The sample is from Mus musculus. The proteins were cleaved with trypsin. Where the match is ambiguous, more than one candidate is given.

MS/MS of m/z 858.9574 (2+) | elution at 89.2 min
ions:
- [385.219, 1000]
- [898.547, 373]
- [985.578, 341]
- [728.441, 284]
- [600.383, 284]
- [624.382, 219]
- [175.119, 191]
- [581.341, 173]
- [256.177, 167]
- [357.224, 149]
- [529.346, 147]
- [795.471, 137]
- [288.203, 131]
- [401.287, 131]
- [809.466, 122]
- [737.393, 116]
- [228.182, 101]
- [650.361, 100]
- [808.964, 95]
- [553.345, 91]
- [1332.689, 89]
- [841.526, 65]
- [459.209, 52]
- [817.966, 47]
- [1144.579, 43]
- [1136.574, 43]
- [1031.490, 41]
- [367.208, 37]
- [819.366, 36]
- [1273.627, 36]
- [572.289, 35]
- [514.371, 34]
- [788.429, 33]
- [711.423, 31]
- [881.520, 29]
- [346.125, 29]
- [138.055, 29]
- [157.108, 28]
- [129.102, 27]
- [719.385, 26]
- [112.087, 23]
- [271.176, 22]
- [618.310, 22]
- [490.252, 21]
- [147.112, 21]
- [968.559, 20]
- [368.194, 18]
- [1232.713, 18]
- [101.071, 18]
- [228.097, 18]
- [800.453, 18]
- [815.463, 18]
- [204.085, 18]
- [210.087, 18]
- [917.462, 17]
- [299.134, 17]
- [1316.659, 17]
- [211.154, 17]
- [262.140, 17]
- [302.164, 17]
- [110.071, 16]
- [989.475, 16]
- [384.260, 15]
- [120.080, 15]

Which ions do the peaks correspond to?
101.07 → imm. Q
112.09 → imm. R-17
157.11 → y1-18
175.12 → y1
228.18 → a2
256.18 → b2
271.18 → y2-17
288.20 → y2
357.22 → a3
367.21 → b3-18
368.19 → b3-17
384.26 → y3-17
385.22 → b3
401.29 → y3
529.35 → y4
553.35 → a5
581.34 → b5
600.38 → y5
728.44 → y6
819.37 → b7
841.53 → y7
881.52 → y8-17
898.55 → y8
968.56 → y9-17
985.58 → y9
989.48 → b9
1136.57 → y10
1332.69 → y12

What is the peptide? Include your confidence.
RVEPVC[+47.9847]SGLQAQILR
Match probability: 90%
Alternatives: n/a

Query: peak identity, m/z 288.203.
The ion y2 accounts for m/z 288.203: the last 2 residues (LR), charge 1+.

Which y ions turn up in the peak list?
y1, y2, y3, y4, y5, y6, y7, y8, y9, y10 and y12.

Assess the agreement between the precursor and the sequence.
Calc. m/z 858.9567, error +0.8 ppm.

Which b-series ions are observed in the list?
b2, b3, b5, b7 and b9.